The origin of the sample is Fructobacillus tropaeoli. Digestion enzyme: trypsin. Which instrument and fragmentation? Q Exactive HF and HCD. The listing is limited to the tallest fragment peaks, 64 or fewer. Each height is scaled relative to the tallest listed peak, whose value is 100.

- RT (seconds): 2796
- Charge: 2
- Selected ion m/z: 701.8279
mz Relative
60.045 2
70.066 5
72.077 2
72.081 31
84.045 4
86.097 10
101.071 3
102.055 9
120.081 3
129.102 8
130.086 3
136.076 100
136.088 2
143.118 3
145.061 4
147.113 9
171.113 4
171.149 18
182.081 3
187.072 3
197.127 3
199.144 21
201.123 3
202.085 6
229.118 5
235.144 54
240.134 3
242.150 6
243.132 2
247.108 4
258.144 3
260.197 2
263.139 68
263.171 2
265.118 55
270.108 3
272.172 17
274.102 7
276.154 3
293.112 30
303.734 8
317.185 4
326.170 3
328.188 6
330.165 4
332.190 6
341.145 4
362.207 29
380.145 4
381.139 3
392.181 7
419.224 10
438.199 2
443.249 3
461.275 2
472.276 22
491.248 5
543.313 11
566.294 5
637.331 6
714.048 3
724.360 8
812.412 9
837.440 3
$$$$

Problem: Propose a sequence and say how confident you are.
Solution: YESGELSAFSGQK
Match probability: 0.99
Other candidates: none found

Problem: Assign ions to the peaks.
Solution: 60.045 -> S immonium, 84.045 -> E-H2O immonium, 86.097 -> L/I immonium, 101.071 -> Q immonium, 102.055 -> E immonium, 120.081 -> F immonium, 129.102 -> y_1-H2O, 130.086 -> y_1-NH3, 136.076 -> Y immonium, 147.113 -> y_1, 258.144 -> y_2-NH3, 265.118 -> a_2, 274.102 -> int(ESG), 293.112 -> b_2, 330.165 -> int(ELS), 332.190 -> y_3, 380.145 -> b_3, 419.224 -> y_4, 566.294 -> y_5, 637.331 -> y_6, 724.360 -> y_7, 837.440 -> y_8

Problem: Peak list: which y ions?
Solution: y1, y3, y4, y5, y6, y7 and y8.

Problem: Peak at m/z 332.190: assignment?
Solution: m/z: 332.190 | Ion: y_3 | Description: the last 3 residues (GQK), charge 1+